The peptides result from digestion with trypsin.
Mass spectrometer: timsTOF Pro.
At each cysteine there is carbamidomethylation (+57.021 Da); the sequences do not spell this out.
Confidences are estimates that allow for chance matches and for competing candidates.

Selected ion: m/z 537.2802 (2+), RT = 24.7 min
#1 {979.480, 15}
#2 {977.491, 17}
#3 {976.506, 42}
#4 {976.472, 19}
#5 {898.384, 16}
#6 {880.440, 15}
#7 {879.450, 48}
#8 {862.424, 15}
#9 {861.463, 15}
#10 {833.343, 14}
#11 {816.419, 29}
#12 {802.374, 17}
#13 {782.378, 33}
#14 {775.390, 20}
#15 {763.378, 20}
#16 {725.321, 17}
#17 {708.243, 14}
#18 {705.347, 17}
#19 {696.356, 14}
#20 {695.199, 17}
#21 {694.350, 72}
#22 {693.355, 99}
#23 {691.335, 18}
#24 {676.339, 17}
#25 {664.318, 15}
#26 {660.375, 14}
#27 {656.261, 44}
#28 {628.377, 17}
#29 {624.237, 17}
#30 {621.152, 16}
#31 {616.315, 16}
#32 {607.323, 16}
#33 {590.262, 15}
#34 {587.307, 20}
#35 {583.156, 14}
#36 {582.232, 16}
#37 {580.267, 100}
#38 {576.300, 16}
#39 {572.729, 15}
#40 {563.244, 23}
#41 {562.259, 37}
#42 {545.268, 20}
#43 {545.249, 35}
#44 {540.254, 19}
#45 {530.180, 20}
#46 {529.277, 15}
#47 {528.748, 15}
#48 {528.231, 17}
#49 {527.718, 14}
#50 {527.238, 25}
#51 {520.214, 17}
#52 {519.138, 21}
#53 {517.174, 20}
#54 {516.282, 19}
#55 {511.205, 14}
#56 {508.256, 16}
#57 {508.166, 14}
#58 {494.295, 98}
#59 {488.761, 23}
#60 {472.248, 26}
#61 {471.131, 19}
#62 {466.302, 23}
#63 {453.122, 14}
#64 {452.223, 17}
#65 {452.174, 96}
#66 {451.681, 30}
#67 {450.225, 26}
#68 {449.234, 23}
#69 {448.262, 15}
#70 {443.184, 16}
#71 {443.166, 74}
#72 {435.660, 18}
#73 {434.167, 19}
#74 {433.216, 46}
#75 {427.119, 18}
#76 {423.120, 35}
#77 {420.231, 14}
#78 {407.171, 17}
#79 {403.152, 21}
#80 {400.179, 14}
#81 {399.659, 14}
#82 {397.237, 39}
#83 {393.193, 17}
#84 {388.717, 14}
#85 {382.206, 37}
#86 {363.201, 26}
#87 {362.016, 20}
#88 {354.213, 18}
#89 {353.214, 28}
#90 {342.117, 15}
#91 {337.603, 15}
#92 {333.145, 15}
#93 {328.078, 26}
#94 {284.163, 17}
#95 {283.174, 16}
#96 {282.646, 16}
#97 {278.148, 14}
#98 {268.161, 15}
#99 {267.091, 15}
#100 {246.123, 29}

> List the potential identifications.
{"PPSVIMSSQK": "98%"}

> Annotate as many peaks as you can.
y4 at 449.234, y5 at 580.267, y6 at 693.355, y8 at 879.450, y9 at 976.506, y9(2+) at 488.761, b5 at 494.295, y5-H2O at 562.259, y5-NH3 at 563.244, y6-NH3 at 676.339, y7-NH3 at 775.390, y8-NH3 at 862.424, b4-H2O at 363.201, b6-H2O at 607.323, b7-H2O at 694.350, a5 at 466.302, int. MSSQ at 434.167

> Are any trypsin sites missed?
Missed sites: 0.

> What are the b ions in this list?
b5.

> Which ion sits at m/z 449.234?
The peak at m/z 449.234 is assigned to y4, which represents the last 4 residues (SSQK), charge 1+.

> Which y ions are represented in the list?
y4, y5, y6, y8 and y9.